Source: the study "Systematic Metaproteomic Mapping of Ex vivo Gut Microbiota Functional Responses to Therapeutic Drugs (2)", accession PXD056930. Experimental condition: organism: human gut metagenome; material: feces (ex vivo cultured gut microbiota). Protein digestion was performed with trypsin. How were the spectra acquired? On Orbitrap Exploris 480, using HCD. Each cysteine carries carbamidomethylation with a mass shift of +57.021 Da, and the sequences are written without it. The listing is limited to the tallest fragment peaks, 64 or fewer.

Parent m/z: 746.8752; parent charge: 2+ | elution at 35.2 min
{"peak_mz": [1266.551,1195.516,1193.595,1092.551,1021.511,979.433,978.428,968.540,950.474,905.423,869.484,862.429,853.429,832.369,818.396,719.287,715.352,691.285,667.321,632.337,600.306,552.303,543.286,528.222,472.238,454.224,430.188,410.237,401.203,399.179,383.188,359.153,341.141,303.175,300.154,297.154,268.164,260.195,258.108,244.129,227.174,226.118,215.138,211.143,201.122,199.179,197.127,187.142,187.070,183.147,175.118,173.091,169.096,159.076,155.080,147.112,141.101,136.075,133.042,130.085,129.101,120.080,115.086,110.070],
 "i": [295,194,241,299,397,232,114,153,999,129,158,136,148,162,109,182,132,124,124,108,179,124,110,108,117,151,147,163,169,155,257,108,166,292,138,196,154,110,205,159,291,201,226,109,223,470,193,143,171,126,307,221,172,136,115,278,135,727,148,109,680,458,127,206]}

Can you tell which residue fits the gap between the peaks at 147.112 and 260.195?
Peak-to-peak difference 113.083; matches leucine or isoleucine (L/I), residue mass 113.084.

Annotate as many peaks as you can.
y1 (147.112); y2 (260.195); y4 (552.303); y5 (667.321); y7 (853.429); y8 (950.474); y9 (1021.511); y10 (1092.551); y11 (1193.595); b2 (187.070); b3 (300.154); b4 (401.203); b5 (472.238); y1-H2O (129.101); y1-NH3 (130.085); b4-H2O (383.188); b5-H2O (454.224); a2 (159.076); internal TAA-H2O (226.118); internal TAA (244.129); internal PSVDEY (691.285); Y immonium (136.075)

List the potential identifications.
ADITAAPSVDEYLK (confidence 0.90)
Probable co-eluting peptide: IIASEFLADDDQR [z=2] - y1 (175.118); b2 (227.174); y2 (303.175); y6 (719.287); y7 (832.369); y10 (1195.516); y11 (1266.551)